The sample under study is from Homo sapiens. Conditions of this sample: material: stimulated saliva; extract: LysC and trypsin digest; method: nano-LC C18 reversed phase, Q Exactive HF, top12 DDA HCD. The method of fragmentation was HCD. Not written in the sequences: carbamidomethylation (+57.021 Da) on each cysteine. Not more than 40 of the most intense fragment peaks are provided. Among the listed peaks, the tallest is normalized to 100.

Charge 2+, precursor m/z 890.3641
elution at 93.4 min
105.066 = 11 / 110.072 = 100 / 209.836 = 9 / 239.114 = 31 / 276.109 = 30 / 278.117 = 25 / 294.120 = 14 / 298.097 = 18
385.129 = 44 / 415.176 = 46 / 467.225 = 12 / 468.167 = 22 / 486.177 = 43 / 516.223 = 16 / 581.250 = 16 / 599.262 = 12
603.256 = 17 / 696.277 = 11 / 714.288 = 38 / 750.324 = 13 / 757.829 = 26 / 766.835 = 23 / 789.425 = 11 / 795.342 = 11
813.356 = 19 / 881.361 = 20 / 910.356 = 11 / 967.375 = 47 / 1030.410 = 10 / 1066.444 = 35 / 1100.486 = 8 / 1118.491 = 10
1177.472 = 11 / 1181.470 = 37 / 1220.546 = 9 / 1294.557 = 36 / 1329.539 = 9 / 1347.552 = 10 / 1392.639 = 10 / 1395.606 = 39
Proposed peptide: SCHTLDVGCFSTHCV
Reliability: firm, 99%
Bonds covered: 12 of 14; Source protein: Mucin-5B (MUC5B, Q9HC84); Organism: Homo sapiens; Measured neutral mass: 1778.714 Da
Peaks accounted for: 110.072 = imm. H; 239.114 = int HT; 278.117 = y2; 298.097 = int CH; 385.129 = b3; 415.176 = y3; 467.225 = int HTLD; 468.167 = b4-H2O; 486.177 = b4; 516.223 = y4; 581.250 = b5-H2O; 599.262 = b5; 603.256 = y5; 696.277 = b6-H2O; 714.288 = b6; 750.324 = y6; 757.829 = y13-H2O++; 766.835 = y13++; 795.342 = b7-H2O; 813.356 = b7; 881.361 = precursor-H2O++; 910.356 = y7; 967.375 = y8; 1030.410 = b9; 1066.444 = y9; 1177.472 = b10; 1181.470 = y10; 1294.557 = y11; 1347.552 = b12-H2O; 1395.606 = y12